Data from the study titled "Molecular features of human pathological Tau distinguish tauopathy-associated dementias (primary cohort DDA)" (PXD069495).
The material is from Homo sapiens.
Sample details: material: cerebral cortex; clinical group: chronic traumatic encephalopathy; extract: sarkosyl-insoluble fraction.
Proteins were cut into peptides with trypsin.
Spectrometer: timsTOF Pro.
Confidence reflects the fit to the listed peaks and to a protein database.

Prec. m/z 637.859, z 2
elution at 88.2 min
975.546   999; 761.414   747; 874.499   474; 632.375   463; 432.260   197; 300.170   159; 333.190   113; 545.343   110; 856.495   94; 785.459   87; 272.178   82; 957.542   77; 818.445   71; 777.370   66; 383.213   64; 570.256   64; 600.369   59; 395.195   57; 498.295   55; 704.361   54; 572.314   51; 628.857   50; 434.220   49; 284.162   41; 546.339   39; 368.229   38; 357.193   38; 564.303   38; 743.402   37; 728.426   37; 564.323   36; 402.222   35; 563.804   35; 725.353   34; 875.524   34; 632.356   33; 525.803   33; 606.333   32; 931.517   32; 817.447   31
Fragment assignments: [(333.190, "y3 +TGR"), (432.260, "y4 +V"), (545.343, "y5 +L"), (632.375, "y6 +S"), (761.414, "y7 +E"), (874.499, "y8 +L"), (975.546, "y9 +T"), (300.170, "b2 +LW"), (743.402, "y7-H2O"), (856.495, "y8-H2O"), (957.542, "y9-H2O"), (572.314, "y10-H2O²⁺"), (383.213, "b3-H2O"), (272.178, "a2"), (628.857, "precursor-H2O²⁺")]
Peptide call: LWTLESLVTGR - 99%
Formula: C58H95N15O17
Bond coverage: 7 of 10
Organism: Homo sapiens
Observed mass: 1273.703 Da